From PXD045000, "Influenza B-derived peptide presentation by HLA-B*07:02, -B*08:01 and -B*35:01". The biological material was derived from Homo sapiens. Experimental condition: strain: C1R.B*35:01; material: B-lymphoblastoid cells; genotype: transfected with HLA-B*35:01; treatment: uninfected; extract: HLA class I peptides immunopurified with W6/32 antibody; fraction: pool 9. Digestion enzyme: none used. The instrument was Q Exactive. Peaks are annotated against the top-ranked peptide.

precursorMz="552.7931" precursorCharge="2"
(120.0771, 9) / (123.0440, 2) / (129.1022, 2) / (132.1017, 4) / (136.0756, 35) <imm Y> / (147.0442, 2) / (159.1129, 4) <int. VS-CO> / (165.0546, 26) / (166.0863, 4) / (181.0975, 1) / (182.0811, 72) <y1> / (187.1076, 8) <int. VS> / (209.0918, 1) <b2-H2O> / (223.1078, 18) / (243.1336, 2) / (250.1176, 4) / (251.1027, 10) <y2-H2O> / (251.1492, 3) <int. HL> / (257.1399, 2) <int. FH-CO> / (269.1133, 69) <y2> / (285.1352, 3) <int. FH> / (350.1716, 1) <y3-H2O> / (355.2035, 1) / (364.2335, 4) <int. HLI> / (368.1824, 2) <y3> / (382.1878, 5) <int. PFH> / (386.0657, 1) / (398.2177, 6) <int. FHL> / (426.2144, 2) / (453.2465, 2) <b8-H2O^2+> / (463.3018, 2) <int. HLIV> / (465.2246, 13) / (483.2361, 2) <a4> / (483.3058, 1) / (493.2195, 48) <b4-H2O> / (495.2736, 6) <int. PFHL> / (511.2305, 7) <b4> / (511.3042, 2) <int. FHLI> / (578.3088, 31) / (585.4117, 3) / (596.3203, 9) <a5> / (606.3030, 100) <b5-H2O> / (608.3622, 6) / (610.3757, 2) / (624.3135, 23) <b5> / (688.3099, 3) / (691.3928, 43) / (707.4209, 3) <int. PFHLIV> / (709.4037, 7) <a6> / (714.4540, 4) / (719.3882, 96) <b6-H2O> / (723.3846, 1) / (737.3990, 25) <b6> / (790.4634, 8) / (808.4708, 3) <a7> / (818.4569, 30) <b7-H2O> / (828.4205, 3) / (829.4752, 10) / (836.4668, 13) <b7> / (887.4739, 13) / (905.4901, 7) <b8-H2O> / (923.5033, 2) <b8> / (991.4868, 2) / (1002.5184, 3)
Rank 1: EPFHLIVSY (prob. 0.99)
Formula: C54H77N11O14
Monoisotopic mass: 1103.5651 Da
Precursor error: +5.9 ppm
Share of listed intensity explained: 73%
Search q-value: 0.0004
Protein match: Fc receptor-like A (FCRLA, Q7L513)
Species: Homo sapiens
Measured neutral mass: 1103.572 Da
Order not shown by the fragments: E1-H4